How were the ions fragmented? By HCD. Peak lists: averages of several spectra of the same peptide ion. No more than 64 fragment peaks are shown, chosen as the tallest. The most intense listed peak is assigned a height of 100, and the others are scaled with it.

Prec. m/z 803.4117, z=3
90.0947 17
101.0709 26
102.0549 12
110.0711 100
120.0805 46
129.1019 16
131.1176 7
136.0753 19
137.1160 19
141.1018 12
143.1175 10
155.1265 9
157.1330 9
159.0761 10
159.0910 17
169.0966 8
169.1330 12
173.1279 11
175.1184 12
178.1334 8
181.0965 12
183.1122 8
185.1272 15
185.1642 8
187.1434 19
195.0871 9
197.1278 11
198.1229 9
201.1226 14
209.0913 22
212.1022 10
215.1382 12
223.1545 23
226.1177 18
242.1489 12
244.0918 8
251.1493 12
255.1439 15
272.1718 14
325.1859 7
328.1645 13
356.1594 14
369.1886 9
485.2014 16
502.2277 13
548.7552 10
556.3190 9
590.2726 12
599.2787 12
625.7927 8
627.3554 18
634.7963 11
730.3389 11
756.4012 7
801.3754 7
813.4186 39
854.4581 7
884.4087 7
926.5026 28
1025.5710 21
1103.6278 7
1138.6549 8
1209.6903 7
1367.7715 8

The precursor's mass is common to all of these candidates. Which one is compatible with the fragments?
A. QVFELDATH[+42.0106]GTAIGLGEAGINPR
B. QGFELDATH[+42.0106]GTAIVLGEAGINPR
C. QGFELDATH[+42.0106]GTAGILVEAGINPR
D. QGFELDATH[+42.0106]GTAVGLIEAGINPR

Option B, QGFELDATH[+42.0106]GTAIVLGEAGINPR.

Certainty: 99%
Annotation:
- a_1, 101.0709
- E immonium, 102.0549
- H immonium, 110.0711
- F immonium, 120.0805
- y_1, 175.1184
- int AGI, 242.1489
- y_2-NH3, 255.1439
- y_2, 272.1718
- int INP, 325.1859
- y_3-NH3, 369.1886
- y_5, 556.3190
- y_6, 627.3554
- y_7, 756.4012
- y_8, 813.4186
- y_9, 926.5026
- y_10, 1025.5710
- y_11, 1138.6549
- y_12, 1209.6903
- y_14, 1367.7715